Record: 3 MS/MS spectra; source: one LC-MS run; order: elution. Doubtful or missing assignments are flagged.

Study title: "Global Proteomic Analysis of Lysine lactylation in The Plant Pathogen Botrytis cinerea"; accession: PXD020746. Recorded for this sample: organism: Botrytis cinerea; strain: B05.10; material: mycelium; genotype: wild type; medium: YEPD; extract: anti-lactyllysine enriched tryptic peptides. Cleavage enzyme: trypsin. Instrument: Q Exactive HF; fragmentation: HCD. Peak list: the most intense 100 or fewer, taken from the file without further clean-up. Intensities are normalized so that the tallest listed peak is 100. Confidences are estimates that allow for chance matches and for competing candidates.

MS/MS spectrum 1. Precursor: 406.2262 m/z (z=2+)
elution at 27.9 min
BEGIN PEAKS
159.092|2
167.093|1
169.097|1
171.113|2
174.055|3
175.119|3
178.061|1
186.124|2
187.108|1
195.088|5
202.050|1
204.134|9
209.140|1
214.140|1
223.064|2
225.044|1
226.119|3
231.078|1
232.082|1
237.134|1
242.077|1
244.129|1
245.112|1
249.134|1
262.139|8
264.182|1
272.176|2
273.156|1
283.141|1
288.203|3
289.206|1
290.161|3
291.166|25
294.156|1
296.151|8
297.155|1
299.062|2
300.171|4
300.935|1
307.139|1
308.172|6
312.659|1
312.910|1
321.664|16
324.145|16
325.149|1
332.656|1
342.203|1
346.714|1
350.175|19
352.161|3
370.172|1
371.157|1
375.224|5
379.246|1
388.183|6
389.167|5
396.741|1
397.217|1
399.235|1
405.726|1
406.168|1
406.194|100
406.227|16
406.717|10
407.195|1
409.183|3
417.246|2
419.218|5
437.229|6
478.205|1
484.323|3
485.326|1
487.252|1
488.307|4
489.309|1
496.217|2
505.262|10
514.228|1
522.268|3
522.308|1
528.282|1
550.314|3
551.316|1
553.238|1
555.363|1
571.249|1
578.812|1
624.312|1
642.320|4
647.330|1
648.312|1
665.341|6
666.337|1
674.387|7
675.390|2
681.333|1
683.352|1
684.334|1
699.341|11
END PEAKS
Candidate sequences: not identified

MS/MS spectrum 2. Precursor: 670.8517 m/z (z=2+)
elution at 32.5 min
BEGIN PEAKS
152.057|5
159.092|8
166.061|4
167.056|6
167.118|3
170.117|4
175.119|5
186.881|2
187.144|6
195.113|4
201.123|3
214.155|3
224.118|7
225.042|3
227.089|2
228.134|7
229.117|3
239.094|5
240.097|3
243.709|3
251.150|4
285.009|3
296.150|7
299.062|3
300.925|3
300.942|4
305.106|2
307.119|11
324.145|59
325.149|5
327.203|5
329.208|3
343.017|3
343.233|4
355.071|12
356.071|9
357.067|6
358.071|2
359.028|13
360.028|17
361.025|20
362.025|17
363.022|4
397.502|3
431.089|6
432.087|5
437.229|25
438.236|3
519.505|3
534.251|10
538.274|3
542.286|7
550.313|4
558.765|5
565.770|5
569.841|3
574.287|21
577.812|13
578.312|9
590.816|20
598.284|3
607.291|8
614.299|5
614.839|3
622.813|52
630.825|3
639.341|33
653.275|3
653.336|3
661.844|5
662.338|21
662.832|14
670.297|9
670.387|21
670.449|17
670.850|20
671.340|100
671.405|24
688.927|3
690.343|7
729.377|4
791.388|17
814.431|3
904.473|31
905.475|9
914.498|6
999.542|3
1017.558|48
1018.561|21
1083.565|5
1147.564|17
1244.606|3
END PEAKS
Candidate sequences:
1. WHLLTGVGNSEK: 95%
Annotation:
534.251  y5
690.343  y7
791.388  y8
904.473  y9
1017.558  y10
577.812  y11++
324.145  b2
437.229  b3
550.313  b4
999.542  y10-H2O
296.150  a2
661.844  precursor-H2O++
662.338  precursor-NH3++
670.850  precursor++
159.092  imm W
325.149  b2 isotope
438.236  b3 isotope
578.312  y11++ isotope
905.475  y9 isotope
1018.561  y10 isotope

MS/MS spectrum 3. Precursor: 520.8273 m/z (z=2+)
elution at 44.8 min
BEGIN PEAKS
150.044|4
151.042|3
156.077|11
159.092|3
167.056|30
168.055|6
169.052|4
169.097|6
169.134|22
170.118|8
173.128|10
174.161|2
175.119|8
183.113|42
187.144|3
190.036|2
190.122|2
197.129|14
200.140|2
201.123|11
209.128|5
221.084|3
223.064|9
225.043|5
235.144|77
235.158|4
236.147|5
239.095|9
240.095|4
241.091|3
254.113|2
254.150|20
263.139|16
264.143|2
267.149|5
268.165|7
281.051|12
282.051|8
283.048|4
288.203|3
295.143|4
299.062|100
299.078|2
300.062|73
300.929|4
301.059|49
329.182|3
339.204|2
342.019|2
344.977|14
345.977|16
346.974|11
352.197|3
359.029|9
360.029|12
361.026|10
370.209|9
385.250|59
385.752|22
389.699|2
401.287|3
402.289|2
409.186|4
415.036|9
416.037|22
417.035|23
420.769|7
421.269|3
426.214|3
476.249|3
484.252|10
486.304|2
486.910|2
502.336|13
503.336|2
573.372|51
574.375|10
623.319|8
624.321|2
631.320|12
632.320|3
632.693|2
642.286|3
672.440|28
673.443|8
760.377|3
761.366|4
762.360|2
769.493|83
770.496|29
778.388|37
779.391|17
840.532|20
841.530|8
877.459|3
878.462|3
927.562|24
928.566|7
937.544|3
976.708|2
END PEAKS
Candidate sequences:
1. LSAPVATLLR: 99%
Annotation:
175.119  y1
288.203  y2
401.287  y3
502.336  y4
573.372  y5
672.440  y6
769.493  y7
385.250  y7++
840.532  y8
420.769  y8++
927.562  y9
201.123  b2
183.113  b2-H2O
254.150  b3-H2O
173.128  a2
268.165  internal APV
339.204  internal APVA
385.752  y7++ isotope
402.289  y3 isotope
421.269  y8++ isotope
503.336  y4 isotope
574.375  y5 isotope
673.443  y6 isotope
770.496  y7 isotope
841.530  y8 isotope
928.566  y9 isotope